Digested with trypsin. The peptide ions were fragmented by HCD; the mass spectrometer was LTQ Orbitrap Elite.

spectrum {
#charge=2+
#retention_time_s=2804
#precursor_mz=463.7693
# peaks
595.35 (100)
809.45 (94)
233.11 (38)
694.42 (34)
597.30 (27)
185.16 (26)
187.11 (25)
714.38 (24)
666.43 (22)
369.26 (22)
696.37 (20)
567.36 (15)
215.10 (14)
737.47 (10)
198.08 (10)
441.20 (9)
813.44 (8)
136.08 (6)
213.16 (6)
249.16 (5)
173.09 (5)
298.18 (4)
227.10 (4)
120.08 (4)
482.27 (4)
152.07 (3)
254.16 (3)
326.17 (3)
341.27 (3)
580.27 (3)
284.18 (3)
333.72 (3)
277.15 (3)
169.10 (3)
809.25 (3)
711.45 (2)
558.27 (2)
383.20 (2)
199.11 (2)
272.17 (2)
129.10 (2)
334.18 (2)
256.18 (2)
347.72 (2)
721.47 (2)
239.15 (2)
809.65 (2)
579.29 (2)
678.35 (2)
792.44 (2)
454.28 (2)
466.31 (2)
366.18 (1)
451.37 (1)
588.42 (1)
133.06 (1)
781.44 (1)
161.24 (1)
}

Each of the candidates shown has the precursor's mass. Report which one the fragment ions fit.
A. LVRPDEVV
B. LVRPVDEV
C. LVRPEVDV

Chosen: C (LVRPEVDV).

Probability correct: 0.99
Annotation:
a2 185.16
int PE-CO 199.11
b2 213.16
y2-H2O 215.10
int PE 227.10
y2 233.11
int RP 254.16
int VR 256.18
b5 2+ 298.18
int PEV 326.17
a3 341.27
b6 2+ 347.72
b3 369.26
int RPE 383.20
int PEVD 441.20
b4 466.31
y5 558.27
a5 567.36
b5 595.35
a6 666.43
b6 694.42
y6-H2O 696.37
y6 714.38
b7 809.45
y7 813.44